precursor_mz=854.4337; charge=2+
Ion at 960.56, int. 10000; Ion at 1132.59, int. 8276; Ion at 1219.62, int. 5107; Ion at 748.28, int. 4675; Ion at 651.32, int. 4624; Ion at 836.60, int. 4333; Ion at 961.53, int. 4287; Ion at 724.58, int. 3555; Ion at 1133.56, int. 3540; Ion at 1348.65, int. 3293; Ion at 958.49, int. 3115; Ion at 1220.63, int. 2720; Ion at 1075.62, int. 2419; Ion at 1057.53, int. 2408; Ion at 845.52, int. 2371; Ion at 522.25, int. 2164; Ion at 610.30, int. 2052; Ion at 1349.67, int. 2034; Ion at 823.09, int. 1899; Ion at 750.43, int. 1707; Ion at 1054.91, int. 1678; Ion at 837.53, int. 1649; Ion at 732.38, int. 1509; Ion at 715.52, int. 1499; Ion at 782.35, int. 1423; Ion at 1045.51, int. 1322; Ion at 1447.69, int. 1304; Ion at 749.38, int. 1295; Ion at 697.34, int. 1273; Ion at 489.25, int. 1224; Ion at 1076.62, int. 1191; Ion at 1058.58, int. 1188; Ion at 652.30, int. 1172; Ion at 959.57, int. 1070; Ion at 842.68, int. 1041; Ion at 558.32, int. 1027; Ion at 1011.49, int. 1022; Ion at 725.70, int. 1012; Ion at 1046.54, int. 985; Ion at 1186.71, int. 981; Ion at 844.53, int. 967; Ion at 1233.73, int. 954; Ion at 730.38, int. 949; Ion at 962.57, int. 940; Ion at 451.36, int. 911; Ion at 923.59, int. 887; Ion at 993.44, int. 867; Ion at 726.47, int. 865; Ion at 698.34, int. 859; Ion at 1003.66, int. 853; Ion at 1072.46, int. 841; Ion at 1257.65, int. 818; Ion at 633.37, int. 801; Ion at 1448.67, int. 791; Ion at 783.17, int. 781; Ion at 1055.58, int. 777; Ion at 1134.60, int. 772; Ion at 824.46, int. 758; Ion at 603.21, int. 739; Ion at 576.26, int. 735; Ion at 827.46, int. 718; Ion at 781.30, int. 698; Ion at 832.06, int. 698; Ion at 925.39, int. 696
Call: FLVESGDPLVEAFER
Probability: 0.99
PTMs: none | Chemical formula: C78H118N18O25 | Error: +0.8 ppm | Source protein: 6-carboxy-5,6,7,8-tetrahydropterin synthase (FQA18_09105, A0A558GB15)
Marked peaks:
Ion at 960.56, int. 10000 y8; Ion at 1132.59, int. 8276 y10; Ion at 1219.62, int. 5107 y11; Ion at 748.28, int. 4675 b7; Ion at 651.32, int. 4624 y5; Ion at 836.60, int. 4333 n/a; Ion at 961.53, int. 4287 y8 M+1; Ion at 724.58, int. 3555 y13^2+; Ion at 1133.56, int. 3540 y10 M+1; Ion at 1348.65, int. 3293 y12; Ion at 958.49, int. 3115 b9; Ion at 1220.63, int. 2720 y11 M+1; Ion at 1075.62, int. 2419 y9; Ion at 1057.53, int. 2408 b10; Ion at 845.52, int. 2371 n/a; Ion at 522.25, int. 2164 y4; Ion at 610.30, int. 2052 y11^2+; Ion at 1349.67, int. 2034 y12 M+1; Ion at 823.09, int. 1899 n/a; Ion at 750.43, int. 1707 y6; Ion at 1054.91, int. 1678 n/a; Ion at 837.53, int. 1649 n/a; Ion at 732.38, int. 1509 y6-H2O; Ion at 715.52, int. 1499 n/a; Ion at 782.35, int. 1423 n/a; Ion at 1045.51, int. 1322 n/a; Ion at 1447.69, int. 1304 y13; Ion at 749.38, int. 1295 b7 M+1; Ion at 697.34, int. 1273 n/a; Ion at 489.25, int. 1224 b4; Ion at 1076.62, int. 1191 y9 M+1; Ion at 1058.58, int. 1188 n/a; Ion at 652.30, int. 1172 y5 M+1; Ion at 959.57, int. 1070 b9 M+1; Ion at 842.68, int. 1041 n/a; Ion at 558.32, int. 1027 b5-H2O; Ion at 1011.49, int. 1022 n/a; Ion at 725.70, int. 1012 n/a; Ion at 1046.54, int. 985 n/a; Ion at 1186.71, int. 981 b11; Ion at 844.53, int. 967 n/a; Ion at 1233.73, int. 954 n/a; Ion at 730.38, int. 949 b7-H2O; Ion at 962.57, int. 940 n/a; Ion at 451.36, int. 911 y3; Ion at 923.59, int. 887 n/a; Ion at 993.44, int. 867 n/a; Ion at 726.47, int. 865 n/a; Ion at 698.34, int. 859 n/a; Ion at 1003.66, int. 853 n/a; Ion at 1072.46, int. 841 n/a; Ion at 1257.65, int. 818 b12; Ion at 633.37, int. 801 b6; Ion at 1448.67, int. 791 y13 M+1; Ion at 783.17, int. 781 n/a; Ion at 1055.58, int. 777 n/a; Ion at 1134.60, int. 772 n/a; Ion at 824.46, int. 758 n/a; Ion at 603.21, int. 739 n/a; Ion at 576.26, int. 735 b5; Ion at 827.46, int. 718 b8-H2O; Ion at 781.30, int. 698 n/a; Ion at 832.06, int. 698 n/a; Ion at 925.39, int. 696 n/a

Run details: The biological material was derived from Haloferax volcanii. Digestion protease: trypsin. Tandem mass spectra were obtained on LTQ Orbitrap Velos by means of CID fragmentation. Fragment tolerance: 0.5 m/z.